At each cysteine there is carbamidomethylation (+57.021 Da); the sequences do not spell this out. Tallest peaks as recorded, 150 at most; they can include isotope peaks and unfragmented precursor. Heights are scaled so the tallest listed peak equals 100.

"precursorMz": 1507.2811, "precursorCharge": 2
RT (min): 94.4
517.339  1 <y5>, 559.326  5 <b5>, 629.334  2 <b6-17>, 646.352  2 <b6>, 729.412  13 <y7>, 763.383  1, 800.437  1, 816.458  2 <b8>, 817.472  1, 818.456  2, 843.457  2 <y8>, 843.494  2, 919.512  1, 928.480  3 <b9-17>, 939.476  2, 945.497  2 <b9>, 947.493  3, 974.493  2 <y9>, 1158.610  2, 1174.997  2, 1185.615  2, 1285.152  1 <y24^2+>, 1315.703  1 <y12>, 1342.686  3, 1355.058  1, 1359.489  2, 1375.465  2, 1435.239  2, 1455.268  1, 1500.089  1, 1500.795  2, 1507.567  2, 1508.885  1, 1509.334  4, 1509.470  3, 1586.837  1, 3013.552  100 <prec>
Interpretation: IFALNSGLEPVTDNINVEIMNPDGITVK
Confidence: very likely
Other contenders: -
PTMs: none
Chemical formula: C133H217N33O44S
Calculated monoisotopic mass: 3012.5478 Da
Intensity explained: 75%
Protein: Complement C3 (LOC115208541, A0A674BNZ7)
Measured neutral mass: 3012.548 Da
Order not shown by the fragments: I1-L4, G7-L8, P10-N16, V17-I19, P22-D23, G24-K28

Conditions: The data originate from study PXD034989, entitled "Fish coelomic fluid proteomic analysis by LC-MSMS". Enzyme: trypsin. The instrument used was timsTOF Pro.